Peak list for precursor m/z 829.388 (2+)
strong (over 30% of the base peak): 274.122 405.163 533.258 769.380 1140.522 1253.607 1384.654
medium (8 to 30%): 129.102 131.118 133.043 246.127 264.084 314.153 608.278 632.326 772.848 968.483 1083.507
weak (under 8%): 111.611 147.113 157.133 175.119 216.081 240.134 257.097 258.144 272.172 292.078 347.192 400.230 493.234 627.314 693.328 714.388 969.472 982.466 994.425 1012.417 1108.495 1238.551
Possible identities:
1) IC(+57.02)MLGDAQHVGEAEK (0.99)
Matched intensity: 79% | Bond coverage: 11 of 14 | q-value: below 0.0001 | Order not fixed by the main ion series: A7-Q8, G11-E12, A13-E14
Peaks accounted for: 129.102 is y1-H2O, 133.043 is C(cam) immonium, 147.113 is y1, 246.127 is a2, 258.144 is y2-H2O, 264.084 is internal C(+57.02)M-CO, 274.122 is b2, 292.078 is internal C(+57.02)M, 347.192 is y3, 405.163 is b3, 533.258 is y5, 627.314 is y12^2, 632.326 is y6, 769.380 is y7, 772.848 is y14^2, 968.483 is y9, 1083.507 is y10, 1108.495 is b10-NH3, 1140.522 is y11, 1253.607 is y12, 1384.654 is y13

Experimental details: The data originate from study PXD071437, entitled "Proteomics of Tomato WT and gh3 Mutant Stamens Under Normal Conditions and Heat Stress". The origin of the sample is Solanum lycopersicum. Recorded for this sample: strain: Micro-Tom; material: stamens from 10 mm floral buds. Digest: trypsin. Instrument for these spectra: Q Exactive.